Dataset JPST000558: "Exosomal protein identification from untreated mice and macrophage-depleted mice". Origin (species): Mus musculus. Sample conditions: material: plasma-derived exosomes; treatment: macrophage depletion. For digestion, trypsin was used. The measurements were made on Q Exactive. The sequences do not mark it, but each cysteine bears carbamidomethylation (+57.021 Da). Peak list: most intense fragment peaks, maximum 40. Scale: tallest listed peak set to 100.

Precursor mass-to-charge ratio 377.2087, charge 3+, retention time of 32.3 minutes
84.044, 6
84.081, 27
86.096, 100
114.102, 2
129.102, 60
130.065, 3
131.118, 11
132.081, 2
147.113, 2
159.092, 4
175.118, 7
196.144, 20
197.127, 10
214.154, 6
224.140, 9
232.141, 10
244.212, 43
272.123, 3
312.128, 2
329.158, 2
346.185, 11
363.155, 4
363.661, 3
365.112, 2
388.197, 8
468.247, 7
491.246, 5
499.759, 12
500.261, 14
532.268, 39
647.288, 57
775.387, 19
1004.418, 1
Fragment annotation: 175.118 y1 +R | 232.141 y2 +G | 346.185 y3 +N | 532.268 y4 +W | 647.288 y5 +D | 775.387 y6 +K | 388.197 y6++ | 329.158 y3-NH3 | 499.759 y8-H2O++ | 500.261 y8-NH3++ | 224.140 b2-H2O | 214.154 a2 | 84.044 imm. Q-NH3 | 84.081 imm. K-NH3 | 86.096 imm. L/I | 159.092 imm. W
Sequence: IQLKDWNGR
P(correct): 99%
Mods: none | Precursor error: +0.2 ppm | Bonds covered: 6 of 8 | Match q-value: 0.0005 | From protein: Fibrinogen gamma chain (Fgg, Q8VCM7) | Precursor neutral mass: 1128.604 Da | Order taken from the database: I1-L3